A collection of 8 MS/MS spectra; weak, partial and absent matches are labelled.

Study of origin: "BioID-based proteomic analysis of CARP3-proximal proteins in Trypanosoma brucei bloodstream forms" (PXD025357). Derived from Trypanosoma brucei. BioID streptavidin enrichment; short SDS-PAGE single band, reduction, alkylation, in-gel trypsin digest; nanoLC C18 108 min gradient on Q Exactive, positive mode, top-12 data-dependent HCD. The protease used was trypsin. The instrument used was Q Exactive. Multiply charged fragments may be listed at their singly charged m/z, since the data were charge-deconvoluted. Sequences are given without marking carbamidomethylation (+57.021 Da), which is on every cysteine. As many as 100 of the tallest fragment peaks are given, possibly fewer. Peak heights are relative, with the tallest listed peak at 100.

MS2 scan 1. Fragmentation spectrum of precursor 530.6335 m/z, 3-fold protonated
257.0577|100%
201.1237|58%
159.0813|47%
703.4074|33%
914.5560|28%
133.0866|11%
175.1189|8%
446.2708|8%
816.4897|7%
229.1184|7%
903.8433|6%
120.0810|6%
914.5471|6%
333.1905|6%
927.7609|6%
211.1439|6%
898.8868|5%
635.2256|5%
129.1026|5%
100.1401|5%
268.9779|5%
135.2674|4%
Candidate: DIFSTPILGSLLASR
Confidence: 90%
Next best: none close
Calculated monoisotopic mass: 1588.8825 Da
Peak annotations: 201.1237 = a2 | 703.4074 = y7 | 175.1189 = y1 | 446.2708 = y4 | 816.4897 = y8 | 229.1184 = b2 | 120.0810 = imm F | 333.1905 = y3

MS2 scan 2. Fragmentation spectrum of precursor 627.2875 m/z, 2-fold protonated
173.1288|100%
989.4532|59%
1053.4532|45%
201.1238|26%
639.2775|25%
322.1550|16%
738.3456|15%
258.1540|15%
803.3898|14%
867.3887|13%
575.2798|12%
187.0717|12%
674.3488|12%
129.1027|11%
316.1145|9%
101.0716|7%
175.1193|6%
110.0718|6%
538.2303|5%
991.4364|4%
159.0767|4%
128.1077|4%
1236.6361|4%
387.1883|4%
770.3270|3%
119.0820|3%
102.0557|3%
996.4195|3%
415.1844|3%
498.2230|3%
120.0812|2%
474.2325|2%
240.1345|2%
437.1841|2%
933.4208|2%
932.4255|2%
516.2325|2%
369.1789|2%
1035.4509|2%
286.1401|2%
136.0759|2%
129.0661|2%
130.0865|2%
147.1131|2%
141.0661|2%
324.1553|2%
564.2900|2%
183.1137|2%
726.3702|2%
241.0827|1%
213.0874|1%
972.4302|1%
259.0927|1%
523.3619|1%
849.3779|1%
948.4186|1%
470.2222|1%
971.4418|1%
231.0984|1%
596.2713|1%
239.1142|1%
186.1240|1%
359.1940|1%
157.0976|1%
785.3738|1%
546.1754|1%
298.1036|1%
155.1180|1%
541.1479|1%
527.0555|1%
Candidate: TVGEEVTTDM(ox)R
Confidence: 99%
Next best: none close
Calculated monoisotopic mass: 1252.5605 Da
Peak annotations: 173.1288 = a2 | 989.4532 = y9-CH4SO | 1053.4532 = y9 | 201.1238 = b2 | 639.2775 = y5 | 322.1550 = y2 | 738.3456 = y6 | 803.3898 = y7-CH4SO | 867.3887 = y7 | 575.2798 = y5-CH4SO | 187.0717 = int GE | 674.3488 = y6-CH4SO | 129.1027 = int VG-CO | 316.1145 = int GEE | 175.1193 = y1 | 538.2303 = y4 | 159.0767 = int GE-CO | 387.1883 = b4 | 102.0557 = imm E | 415.1844 = int VGEE | 498.2230 = b5-H2O | 474.2325 = y4-CH4SO | 240.1345 = b3-H2O | 437.1841 = y3 | 933.4208 = b9 iso1 | 932.4255 = b9 | 516.2325 = b5 | 369.1789 = b4-H2O | 1035.4509 = y9-H2O | 286.1401 = int VGE | 183.1137 = b2-H2O | 241.0827 = int EE-H2O | 259.0927 = int EE | 849.3779 = y7-H2O | 231.0984 = int EE-CO | 359.1940 = a4 | 157.0976 = int VG | 298.1036 = int GEE-H2O

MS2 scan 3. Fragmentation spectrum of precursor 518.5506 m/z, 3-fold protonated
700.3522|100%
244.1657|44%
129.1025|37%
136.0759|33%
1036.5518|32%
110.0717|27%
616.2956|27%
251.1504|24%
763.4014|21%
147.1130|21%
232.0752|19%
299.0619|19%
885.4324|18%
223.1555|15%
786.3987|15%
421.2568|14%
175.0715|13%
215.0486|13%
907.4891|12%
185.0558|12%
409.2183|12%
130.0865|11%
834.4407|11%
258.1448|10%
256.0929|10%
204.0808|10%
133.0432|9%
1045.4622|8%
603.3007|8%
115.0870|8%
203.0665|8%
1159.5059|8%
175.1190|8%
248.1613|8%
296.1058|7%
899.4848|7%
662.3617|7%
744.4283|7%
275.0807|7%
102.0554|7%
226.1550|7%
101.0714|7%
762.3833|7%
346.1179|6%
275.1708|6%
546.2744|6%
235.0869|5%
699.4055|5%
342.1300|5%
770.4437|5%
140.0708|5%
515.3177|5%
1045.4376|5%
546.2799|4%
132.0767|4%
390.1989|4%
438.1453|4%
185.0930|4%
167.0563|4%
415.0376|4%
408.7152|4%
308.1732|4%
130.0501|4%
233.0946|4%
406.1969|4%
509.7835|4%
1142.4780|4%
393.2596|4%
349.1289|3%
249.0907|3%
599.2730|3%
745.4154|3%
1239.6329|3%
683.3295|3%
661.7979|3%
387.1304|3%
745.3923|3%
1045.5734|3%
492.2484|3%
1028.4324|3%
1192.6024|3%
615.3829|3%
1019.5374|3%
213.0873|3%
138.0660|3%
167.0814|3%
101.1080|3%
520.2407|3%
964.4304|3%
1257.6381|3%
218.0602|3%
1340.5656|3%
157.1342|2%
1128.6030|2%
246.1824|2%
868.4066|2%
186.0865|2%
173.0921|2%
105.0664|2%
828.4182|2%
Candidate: ACYNCGQPGHFSR
Confidence: 99%
Next best: none close
Calculated monoisotopic mass: 1552.6300 Da
Peak annotations: 700.3522 = y6 | 136.0759 = imm Y | 110.0717 = imm H | 232.0752 = b2 | 885.4324 = y8 | 409.2183 = y3 | 204.0808 = a2 | 133.0432 = imm C(cam) | 1045.4622 = y9 | 603.3007 = y5 | 1159.5059 = y10 | 175.1190 = y1 | 101.0714 = imm Q | 346.1179 = int CGQ | 546.2799 = y4 | 438.1453 = int CYN | 406.1969 = y7-NH3²⁺ | 1142.4780 = y10-NH3 | 683.3295 = y6-NH3 | 1028.4324 = y9-NH3 | 868.4066 = y8-NH3 | 828.4182 = y7

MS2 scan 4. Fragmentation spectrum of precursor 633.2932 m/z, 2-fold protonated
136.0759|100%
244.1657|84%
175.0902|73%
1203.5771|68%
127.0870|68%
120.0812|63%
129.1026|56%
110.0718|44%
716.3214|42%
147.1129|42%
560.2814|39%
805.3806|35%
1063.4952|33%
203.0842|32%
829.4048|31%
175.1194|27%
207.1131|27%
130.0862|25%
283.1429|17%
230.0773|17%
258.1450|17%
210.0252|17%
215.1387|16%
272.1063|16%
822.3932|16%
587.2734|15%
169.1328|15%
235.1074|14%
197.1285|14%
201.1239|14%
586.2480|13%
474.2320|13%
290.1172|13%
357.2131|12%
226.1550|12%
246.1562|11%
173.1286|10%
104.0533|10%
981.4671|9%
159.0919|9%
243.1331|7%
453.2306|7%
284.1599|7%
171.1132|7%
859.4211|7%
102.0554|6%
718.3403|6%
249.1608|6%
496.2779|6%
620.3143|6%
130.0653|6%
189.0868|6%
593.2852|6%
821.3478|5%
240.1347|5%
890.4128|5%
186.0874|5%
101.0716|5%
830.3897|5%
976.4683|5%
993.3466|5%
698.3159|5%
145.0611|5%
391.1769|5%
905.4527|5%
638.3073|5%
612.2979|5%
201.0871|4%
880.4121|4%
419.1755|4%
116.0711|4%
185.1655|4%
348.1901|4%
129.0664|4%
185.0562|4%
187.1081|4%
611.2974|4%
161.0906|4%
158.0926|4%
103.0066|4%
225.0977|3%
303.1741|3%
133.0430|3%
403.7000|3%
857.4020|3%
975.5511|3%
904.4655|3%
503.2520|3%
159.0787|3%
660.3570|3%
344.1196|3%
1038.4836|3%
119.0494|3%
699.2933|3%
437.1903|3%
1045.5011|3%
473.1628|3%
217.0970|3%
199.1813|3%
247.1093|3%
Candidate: AMSFIENNDPK
Confidence: 99%
Next best: none close
Calculated monoisotopic mass: 1264.5758 Da
Peak annotations: 244.1657 = y2 | 175.0902 = a2 | 120.0812 = imm F | 129.1026 = y1-H2O | 716.3214 = y6 | 147.1129 = y1 | 1063.4952 = y9 | 203.0842 = b2 | 829.4048 = y7 | 130.0862 = y1-NH3 | 272.1063 = b3-H2O | 587.2734 = y5 | 290.1172 = b3 | 226.1550 = y2-H2O | 104.0533 = imm M | 102.0554 = imm E | 976.4683 = y8 | 698.3159 = y6-H2O | 419.1755 = b4-H2O | 348.1901 = int SFI | 344.1196 = int NND | 699.2933 = y6-NH3 | 437.1903 = b4 | 1045.5011 = y9-H2O | 473.1628 = int ENND

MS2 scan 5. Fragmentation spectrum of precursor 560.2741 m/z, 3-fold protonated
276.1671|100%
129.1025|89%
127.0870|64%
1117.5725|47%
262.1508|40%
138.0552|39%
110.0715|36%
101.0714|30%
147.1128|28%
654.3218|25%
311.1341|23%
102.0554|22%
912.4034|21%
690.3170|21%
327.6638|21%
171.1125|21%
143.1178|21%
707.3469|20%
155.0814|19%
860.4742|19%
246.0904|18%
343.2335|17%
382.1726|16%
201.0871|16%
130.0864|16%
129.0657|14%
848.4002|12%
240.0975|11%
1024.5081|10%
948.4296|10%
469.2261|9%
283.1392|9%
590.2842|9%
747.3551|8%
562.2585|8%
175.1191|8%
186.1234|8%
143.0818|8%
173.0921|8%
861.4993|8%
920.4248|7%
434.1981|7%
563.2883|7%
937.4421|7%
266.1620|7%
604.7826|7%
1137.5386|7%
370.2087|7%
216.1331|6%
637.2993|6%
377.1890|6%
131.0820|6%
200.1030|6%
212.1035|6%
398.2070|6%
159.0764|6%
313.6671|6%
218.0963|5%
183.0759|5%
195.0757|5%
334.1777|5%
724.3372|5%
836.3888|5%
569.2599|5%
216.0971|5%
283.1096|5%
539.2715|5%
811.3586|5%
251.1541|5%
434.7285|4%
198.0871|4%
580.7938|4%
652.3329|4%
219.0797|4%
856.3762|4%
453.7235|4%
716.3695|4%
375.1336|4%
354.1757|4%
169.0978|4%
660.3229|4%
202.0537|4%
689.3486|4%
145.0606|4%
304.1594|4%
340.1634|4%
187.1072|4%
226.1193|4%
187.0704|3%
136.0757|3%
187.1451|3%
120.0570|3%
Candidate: TGKTEHLTSSM(ox)VDTR
Confidence: 99%
Next best: none close
Calculated monoisotopic mass: 1677.7992 Da
Peak annotations: 276.1671 = y2 | 110.0715 = imm H | 654.3218 = b6 | 102.0554 = imm E | 912.4034 = y8 | 327.6638 = b6²⁺ | 1024.5081 = b10-H2O | 175.1191 = y1 | 370.2087 = b4-H2O | 637.2993 = y5 | 131.0820 = a2 | 159.0764 = b2 | 724.3372 = y6 | 811.3586 = y7 | 434.7285 = b8²⁺

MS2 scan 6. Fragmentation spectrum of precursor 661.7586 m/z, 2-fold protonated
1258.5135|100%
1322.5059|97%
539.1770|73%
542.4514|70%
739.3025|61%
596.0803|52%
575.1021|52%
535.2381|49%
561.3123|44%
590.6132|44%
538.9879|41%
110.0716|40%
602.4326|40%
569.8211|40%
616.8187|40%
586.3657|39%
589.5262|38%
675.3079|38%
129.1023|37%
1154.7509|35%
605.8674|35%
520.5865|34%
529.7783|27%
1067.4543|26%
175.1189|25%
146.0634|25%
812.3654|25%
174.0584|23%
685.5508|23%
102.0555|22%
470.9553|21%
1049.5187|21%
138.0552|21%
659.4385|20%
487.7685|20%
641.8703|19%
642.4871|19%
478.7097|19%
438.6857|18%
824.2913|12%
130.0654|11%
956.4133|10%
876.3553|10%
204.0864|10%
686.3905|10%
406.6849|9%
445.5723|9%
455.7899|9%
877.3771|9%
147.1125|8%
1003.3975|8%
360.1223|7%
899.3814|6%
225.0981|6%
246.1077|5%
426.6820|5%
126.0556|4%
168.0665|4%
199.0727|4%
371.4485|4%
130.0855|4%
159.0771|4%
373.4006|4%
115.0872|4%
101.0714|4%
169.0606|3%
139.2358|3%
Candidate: (ac)-MEGSHSSNM(ox)ER
Confidence: 90%
Next best: none close
Calculated monoisotopic mass: 1321.5027 Da
Peak annotations: 1322.5059 = prec | 739.3025 = y6 | 110.0716 = imm H | 675.3079 = y6-CH4SO | 175.1189 = y1 | 146.0634 = a1 | 812.3654 = y7-CH4SO | 174.0584 = b1 | 102.0555 = imm E | 438.6857 = y7²⁺ | 956.4133 = y9-CH4SO | 876.3553 = y7 | 406.6849 = y7-CH4SO²⁺ | 1003.3975 = y9-NH3 | 360.1223 = b3

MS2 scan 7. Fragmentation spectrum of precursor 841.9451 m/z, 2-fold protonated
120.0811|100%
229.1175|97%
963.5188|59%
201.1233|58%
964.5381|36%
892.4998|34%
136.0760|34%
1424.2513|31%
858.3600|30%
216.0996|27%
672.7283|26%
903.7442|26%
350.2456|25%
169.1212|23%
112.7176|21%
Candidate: DLSQLYAPLSGIMFK
Confidence: 60%
Next best: none close
Peak annotations: 120.0811 = imm F | 229.1175 = b2 | 963.5188 = y9 | 201.1233 = a2 | 892.4998 = y8 | 136.0760 = imm Y | 216.0996 = int SQ

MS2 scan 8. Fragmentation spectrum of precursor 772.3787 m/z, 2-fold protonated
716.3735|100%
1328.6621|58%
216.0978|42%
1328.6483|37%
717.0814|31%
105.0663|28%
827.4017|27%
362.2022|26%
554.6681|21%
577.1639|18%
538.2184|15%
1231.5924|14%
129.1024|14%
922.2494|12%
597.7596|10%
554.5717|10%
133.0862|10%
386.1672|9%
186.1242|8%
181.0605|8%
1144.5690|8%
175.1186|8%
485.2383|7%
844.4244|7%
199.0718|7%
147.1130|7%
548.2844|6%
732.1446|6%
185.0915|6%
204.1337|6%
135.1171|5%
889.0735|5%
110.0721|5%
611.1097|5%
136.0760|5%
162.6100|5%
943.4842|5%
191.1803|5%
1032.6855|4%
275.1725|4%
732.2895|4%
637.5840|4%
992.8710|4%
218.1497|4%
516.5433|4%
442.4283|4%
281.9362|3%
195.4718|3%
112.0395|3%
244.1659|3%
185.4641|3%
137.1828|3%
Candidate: SQPSSNVQPAWSAGK
Confidence: 99%
Next best: none close
Calculated monoisotopic mass: 1542.7427 Da
Peak annotations: 716.3735 = y7 | 1328.6621 = y13 | 216.0978 = b2 | 827.4017 = y8-NH3 | 362.2022 = y4 | 1231.5924 = y12 | 129.1024 = y1-H2O | 386.1672 = int PSSN | 186.1242 = y2-H2O | 1144.5690 = y11 | 485.2383 = int PSSNV | 844.4244 = y8 | 199.0718 = b2-NH3 | 147.1130 = y1 | 548.2844 = y5 | 185.0915 = int PS | 204.1337 = y2 | 943.4842 = y9 | 275.1725 = y3